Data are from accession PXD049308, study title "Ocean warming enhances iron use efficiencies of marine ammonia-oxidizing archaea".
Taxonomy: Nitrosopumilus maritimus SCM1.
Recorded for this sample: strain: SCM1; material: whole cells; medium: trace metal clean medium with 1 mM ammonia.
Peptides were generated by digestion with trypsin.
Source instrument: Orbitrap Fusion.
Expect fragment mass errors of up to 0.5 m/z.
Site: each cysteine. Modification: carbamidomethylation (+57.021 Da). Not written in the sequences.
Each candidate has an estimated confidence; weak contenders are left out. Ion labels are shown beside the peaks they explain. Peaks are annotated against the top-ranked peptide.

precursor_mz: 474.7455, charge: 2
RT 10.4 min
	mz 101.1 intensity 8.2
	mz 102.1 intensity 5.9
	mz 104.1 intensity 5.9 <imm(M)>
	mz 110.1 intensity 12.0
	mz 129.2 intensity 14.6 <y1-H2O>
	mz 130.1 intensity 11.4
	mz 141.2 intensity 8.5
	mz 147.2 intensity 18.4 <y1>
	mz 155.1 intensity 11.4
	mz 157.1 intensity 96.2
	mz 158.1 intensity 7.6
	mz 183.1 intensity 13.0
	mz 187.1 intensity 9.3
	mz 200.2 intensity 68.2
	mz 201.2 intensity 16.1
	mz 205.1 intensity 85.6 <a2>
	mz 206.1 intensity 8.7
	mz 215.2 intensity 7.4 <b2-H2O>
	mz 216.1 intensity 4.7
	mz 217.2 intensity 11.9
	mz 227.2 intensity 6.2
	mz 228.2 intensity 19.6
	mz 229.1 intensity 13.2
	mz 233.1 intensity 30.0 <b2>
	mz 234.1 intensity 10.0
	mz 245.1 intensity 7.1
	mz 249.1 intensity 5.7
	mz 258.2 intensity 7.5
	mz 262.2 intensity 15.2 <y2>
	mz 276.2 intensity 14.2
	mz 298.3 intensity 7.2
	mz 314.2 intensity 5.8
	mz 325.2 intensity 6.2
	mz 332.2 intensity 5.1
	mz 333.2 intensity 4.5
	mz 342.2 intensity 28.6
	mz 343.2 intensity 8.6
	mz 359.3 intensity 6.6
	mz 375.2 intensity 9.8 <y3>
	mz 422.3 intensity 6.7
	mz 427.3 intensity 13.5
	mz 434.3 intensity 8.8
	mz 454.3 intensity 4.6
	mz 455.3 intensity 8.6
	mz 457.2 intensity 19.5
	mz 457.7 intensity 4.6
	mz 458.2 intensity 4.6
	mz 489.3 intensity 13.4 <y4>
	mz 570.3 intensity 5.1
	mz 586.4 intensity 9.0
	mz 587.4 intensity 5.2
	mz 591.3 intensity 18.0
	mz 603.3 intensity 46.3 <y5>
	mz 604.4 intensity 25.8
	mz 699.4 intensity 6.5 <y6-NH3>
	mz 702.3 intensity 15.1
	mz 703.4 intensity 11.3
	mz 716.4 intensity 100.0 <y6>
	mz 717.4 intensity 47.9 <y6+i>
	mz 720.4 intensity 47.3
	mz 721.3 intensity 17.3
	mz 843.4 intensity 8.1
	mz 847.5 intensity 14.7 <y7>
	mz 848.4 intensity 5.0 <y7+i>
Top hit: TMINNIDK
Estimated probability: 0.99
Elemental formula: C39H69N11O14S
Explained intensity: 38%
Backbone bonds with an ion: 7 of 7
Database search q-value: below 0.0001
From protein: Alkyl hydroperoxide reductase/ Thiol specific antioxidant/ Mal allergen (Nmar_1496, A9A4T8)
Neutral mass: 947.476 Da
Residues whose order the peaks leave open: none